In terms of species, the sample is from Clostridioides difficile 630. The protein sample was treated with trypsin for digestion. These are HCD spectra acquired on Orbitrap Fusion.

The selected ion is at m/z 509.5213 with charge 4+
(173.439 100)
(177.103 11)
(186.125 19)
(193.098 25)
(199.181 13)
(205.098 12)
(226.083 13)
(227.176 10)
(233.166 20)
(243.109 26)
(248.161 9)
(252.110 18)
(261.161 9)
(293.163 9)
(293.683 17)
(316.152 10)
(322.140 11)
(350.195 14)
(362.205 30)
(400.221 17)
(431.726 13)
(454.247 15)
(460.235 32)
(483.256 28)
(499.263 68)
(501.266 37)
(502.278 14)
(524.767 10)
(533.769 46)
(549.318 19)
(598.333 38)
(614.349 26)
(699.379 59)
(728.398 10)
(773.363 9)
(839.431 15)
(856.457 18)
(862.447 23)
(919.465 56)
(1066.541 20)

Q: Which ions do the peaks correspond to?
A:
y2 248.161
y3 362.205
y4 499.263
y5 598.333
y6 699.379
y6++ 350.195
y7 862.447
y7++ 431.726
y8 919.465
y8++ 460.235
y9 1066.541
y9++ 533.769
b2 186.125
b4 400.221
b5 501.266
b6 614.349
b7 728.398
b8 856.457
y9-H2O++ 524.767
b5-H2O 483.256
b8-NH3 839.431
int. FG-CO 177.103
int. FG 205.098
int. LF-CO 233.166
int. NQ 243.109
int. HN 252.110
int. LF 261.161
int. VDT 316.152
int. GYT 322.140

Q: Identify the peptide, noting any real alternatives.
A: GKVDTINQLFGYTVHNTK
Confidence in the match: 0.99

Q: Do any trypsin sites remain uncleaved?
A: 1: after K2.

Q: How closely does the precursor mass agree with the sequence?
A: The calculated value is m/z 509.5206, and the resulting error is +1.3 ppm.

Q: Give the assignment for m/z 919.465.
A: The m/z 919.465 peak is y8, meaning the last 8 residues (GYTVHNTK), charge 1+.

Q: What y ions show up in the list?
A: y2, y3, y4, y5, y6, y7, y8 and y9.